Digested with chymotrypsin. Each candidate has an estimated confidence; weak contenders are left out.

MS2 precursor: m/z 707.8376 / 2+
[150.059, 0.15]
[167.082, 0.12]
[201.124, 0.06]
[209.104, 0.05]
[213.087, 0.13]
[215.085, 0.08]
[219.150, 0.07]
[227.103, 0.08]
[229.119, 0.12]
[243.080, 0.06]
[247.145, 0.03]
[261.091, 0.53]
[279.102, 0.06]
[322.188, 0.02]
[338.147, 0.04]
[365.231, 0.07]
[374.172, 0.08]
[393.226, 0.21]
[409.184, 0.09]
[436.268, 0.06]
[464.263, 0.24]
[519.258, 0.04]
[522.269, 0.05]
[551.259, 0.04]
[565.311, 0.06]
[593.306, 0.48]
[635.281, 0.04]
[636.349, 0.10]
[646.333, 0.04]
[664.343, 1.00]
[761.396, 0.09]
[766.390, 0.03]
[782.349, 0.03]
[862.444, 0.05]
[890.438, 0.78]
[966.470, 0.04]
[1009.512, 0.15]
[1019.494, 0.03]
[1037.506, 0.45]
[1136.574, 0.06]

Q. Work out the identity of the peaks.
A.
150.06 → y1 +M
279.10 → y2 +E
393.23 → b4
464.26 → b5 +A
593.31 → b6 +E
664.34 → b7 +A
761.40 → b8 +P
890.44 → b9 +E
1037.51 → b10 +F
519.26 → b10²⁺
1136.57 → b11 +V
261.09 → y2-H2O
646.33 → b7-H2O
1019.49 → b10-H2O
365.23 → a4
436.27 → a5
565.31 → a6
636.35 → a7
862.44 → a9
1009.51 → a10
201.12 → internal VE-CO
209.10 → internal HA
219.15 → internal FV-CO
227.10 → internal PE
229.12 → internal VE
247.15 → internal FV
322.19 → internal AIH
338.15 → internal HAE
374.17 → internal PEF
409.18 → internal HAEA

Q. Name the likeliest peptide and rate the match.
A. AAIHAEAPEFVEM
Estimated probability: 99%
Runners-up: none in contention

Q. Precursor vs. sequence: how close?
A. The error is +0.6 ppm, given a calculated m/z of 707.8372.

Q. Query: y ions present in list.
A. y1 and y2.

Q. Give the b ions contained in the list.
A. b4, b5, b6, b7, b8, b9, b10 and b11.